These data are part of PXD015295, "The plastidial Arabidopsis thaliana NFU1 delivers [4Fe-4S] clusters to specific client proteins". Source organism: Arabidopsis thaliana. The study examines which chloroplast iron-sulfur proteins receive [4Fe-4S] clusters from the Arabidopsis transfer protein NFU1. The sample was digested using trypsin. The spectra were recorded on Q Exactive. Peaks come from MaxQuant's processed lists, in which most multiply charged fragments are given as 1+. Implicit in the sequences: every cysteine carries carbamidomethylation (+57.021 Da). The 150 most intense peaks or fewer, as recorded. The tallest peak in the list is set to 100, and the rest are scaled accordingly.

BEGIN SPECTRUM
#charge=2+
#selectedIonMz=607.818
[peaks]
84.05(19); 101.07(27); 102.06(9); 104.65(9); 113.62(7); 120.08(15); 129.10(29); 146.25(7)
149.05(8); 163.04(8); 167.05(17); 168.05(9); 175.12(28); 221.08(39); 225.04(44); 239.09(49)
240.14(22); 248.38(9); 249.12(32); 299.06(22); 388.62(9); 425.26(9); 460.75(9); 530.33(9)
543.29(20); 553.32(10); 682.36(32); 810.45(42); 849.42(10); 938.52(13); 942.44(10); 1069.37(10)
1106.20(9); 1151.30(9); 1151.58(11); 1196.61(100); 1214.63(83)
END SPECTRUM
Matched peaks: 175.12 -> y1, 425.26 -> y3, 553.32 -> y4, 682.36 -> y5, 810.45 -> y6, 938.52 -> y7, 543.29 -> y8²⁺, 460.75 -> y7-H2O²⁺, 102.06 -> a1, 249.12 -> a2, 1214.63 -> parent, 84.05 -> Imm-E-H2O, 101.07 -> Imm-Q, 120.08 -> Imm-F
Candidates, best first:
- EFQKEQHLR (0.99)
Explained intensity: 43%
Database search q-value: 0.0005
Observed mass: 1213.621 Da